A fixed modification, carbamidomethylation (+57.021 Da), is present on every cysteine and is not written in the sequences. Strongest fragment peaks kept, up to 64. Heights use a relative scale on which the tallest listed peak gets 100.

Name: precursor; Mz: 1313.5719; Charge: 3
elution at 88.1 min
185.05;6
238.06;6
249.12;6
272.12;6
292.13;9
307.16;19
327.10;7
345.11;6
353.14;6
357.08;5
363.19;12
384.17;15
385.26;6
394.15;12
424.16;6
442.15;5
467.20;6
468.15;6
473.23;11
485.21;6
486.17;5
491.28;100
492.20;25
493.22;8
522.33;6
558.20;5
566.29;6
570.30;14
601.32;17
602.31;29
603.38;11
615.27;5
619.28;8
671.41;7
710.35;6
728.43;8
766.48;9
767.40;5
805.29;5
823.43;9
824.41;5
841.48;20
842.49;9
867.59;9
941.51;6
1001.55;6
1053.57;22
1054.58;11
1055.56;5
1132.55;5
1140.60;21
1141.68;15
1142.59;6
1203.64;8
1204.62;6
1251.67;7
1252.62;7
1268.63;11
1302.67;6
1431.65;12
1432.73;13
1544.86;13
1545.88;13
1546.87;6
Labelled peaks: y2 +CK (307.16), y3 +S (394.15), y4 +P (491.28), y5 +Q (619.28), y6 +F (766.48), y7 +T (867.59), y9 +GE (1053.57), y10 +S (1140.60), y11 +Q (1268.63), y13 +IY (1544.86), b5 (442.15), b6 +Q (570.30), b7 +T (671.41), b8 +G (728.43), b9 +I (841.48), b10 +C (1001.55), b11 +M (1132.55), b12 +A (1203.64), b13 +V (1302.67), y4-18 (473.23), y5-18 (601.32), y11-17 (1251.67), b4-18 (353.14), b5-18 (424.16), b8-18 (710.35), b9-18 (823.43), y5-17 or b12(2+) (602.31), y12 or b14 (1431.65), y4 iso1 (492.20), y6 iso1 (767.40), b9 iso1 (842.49), y9 iso1 (1054.58), y10 iso1 (1141.68), b12 iso1 (1204.62), y11-17 iso1 (1252.62), y13 iso1 (1545.88)
Best match: ADPSAQTGICMAVEGDNCVFDGVIYQSGETFQPSCK
Est. probability: 0.99
Monoisotopic mass: 3937.6903 Da
Precursor error: +0.9 ppm
Matched intensity: 72%
Cleavages seen: 19 of 35
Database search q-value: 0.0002
Precursor neutral mass: 3937.694 Da
Order taken from the database: A1-A5, E14-V23, I24-Y25, G28-E29, C35-K36

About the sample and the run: Digestion was done with trypsin. Ion dissociation was performed by HCD. MS2 resolution: low (0.5 m/z tolerance).